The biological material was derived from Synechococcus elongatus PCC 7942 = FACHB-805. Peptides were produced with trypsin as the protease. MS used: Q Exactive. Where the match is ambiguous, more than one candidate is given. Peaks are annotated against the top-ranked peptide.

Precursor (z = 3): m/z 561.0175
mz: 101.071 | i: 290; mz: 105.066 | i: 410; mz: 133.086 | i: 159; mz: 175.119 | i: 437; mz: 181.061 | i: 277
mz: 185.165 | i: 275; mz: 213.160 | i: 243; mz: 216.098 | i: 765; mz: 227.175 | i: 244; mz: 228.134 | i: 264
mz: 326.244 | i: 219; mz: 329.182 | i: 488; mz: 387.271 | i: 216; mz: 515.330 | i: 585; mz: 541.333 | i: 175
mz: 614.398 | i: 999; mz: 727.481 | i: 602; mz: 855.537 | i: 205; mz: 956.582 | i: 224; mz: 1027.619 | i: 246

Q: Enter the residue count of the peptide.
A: 15 amino acid residues.

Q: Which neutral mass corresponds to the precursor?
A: The value is 1680.031 Da, the product of (m/z − 1.00728) and 3.

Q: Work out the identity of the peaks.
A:
175.119 → y1
387.271 → y3
515.330 → y4
614.398 → y5
727.481 → y6
855.537 → y7
956.582 → y8
1027.619 → y9
216.098 → b2
329.182 → b3
541.333 → b5
185.165 → int LV-CO
213.160 → int LV
227.175 → int LL
228.134 → int VQ
326.244 → int LLV
101.071 → Imm-Q

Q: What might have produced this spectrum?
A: SQLLVLATQLVQVLR
Confidence: very high, 99%

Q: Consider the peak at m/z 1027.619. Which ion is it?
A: What appears at m/z 1027.619 is y9, namely the last 9 residues (ATQLVQVLR), charge 1+.

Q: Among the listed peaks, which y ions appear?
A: y1, y3, y4, y5, y6, y7, y8 and y9.

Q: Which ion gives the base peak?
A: The signal at m/z 614.398 is annotated y5: the last 5 residues (VQVLR), charge 1+.

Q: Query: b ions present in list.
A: b2, b3 and b5.